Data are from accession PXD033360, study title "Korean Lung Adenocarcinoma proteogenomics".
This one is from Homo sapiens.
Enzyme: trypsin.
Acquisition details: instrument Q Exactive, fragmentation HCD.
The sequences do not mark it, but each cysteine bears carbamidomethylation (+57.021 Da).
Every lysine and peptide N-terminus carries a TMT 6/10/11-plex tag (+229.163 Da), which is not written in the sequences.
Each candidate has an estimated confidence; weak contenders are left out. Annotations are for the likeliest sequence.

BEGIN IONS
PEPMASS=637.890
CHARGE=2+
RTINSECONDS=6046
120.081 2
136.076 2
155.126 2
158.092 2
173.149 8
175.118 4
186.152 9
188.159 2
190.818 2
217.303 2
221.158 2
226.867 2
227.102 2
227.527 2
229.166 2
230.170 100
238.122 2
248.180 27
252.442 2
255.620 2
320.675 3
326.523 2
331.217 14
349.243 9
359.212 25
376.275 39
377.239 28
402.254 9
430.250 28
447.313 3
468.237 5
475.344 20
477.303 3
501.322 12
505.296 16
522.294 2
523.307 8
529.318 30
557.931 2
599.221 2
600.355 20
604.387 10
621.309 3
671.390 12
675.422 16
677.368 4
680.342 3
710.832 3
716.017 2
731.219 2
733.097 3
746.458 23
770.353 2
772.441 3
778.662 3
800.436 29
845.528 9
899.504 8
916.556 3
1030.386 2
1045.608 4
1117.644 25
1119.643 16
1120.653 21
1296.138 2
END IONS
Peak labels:
| m/z | ion |
|---|---|
| 376.275 | y1 |
| 475.344 | y2 |
| 604.387 | y3 |
| 675.422 | y4 |
| 746.458 | y5 |
| 845.528 | y6 |
| 916.556 | y7 |
| 359.212 | b1 |
| 430.250 | b2 |
| 529.318 | b3 |
| 600.355 | b4 |
| 671.390 | b5 |
| 800.436 | b6 |
| 899.504 | b7 |
| 331.217 | a1 |
| 402.254 | a2 |
| 501.322 | a3 |
| 772.441 | a6 |
| 230.170 | cleaved tag |
Call: EAVAAEVK
Confidence in the match: secure
Theoretical neutral mass: 1273.7647 Da
Share of listed intensity explained: 62%
Cleavages seen: 7 of 7
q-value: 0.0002
Protein: High mobility group nucleosome-binding domain-containing protein 5 (HMGN5, P82970)
Observed mass: 1273.765 Da